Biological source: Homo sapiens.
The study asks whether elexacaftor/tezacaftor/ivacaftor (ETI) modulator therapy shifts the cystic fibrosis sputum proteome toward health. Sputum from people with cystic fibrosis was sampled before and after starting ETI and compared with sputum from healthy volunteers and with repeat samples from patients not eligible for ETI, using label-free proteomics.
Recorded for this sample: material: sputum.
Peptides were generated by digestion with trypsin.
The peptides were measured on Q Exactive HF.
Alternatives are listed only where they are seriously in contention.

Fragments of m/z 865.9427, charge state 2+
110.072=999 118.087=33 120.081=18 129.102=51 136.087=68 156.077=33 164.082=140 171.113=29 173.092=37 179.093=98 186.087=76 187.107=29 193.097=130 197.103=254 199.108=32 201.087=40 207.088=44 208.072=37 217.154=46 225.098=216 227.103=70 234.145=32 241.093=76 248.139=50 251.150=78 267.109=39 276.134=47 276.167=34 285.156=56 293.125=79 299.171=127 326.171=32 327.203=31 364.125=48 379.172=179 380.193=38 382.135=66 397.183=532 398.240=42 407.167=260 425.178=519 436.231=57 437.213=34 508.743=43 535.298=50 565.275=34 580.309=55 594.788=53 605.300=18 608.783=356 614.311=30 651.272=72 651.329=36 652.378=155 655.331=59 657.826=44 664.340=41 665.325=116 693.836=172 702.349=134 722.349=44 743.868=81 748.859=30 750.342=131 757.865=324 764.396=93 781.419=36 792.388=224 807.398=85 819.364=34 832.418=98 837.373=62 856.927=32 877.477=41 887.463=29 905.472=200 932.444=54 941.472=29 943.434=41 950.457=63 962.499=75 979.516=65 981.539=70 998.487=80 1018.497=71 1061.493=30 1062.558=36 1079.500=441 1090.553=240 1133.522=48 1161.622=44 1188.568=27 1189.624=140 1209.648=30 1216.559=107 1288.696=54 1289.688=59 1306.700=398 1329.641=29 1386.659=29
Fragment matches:
| m/z | ion |
|---|---|
| 118.087 | y1 |
| 217.154 | y2 |
| 652.378 | y6 |
| 781.419 | y7 |
| 981.539 | y9 |
| 1209.648 | y11 |
| 1306.700 | y12 |
| 201.087 | b2 |
| 425.178 | b4 |
| 651.272 | b6 |
| 750.342 | b7 |
| 837.373 | b8 |
| 950.457 | b9 |
| 1079.500 | b10 |
| 1216.559 | b11 |
| 608.783 | b11++ |
| 1329.641 | b12 |
| 665.325 | b12++ |
| 1386.659 | b13 |
| 693.836 | b13++ |
| 757.865 | b14++ |
| 807.398 | b15++ |
| 327.203 | y3-H2O |
| 764.396 | y7-NH3 |
| 877.477 | y8-NH3 |
| 1288.696 | y12-H2O |
| 407.167 | b4-H2O |
| 819.364 | b8-H2O |
| 932.444 | b9-H2O |
| 1061.493 | b10-H2O |
| 748.859 | b14-H2O++ |
| 173.092 | a2 |
| 397.183 | a4 |
| 722.349 | a7 |
| 1188.568 | a11 |
| 856.927 | parent-H2O++ |
| 171.113 | LG internal |
| 186.087 | GQ internal |
| 187.107 | VS internal |
| 197.103 | SH-CO internal |
| 199.108 | PE-CO internal |
| 207.088 | SH-H2O internal |
| 225.098 | SH internal |
| 227.103 | PE internal |
| 251.150 | HL internal |
| 267.109 | EH internal |
| 285.156 | GQV internal |
| 299.171 | LGQ internal |
| 326.171 | PEV internal |
| 380.193 | IEH internal |
| 398.240 | LGQV internal |
| 436.231 | HLGQ internal |
| 437.213 | EHLG internal |
| 655.331 | PEVSIE internal |
| 110.072 | immonium H |
First choice: AESHPEVSIEHLGQVV, high, 90%
Chemical formula: C75H119N21O26
Theoretical neutral mass: 1729.8635 Da
Explained intensity: 68%
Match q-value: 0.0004
Source protein: Mucin-5AC (MUC5AC, P98088)
Species: Homo sapiens
Cleavage: one end was not made by the enzyme
Order not fixed by the main ion series: A1-E2, S3-H4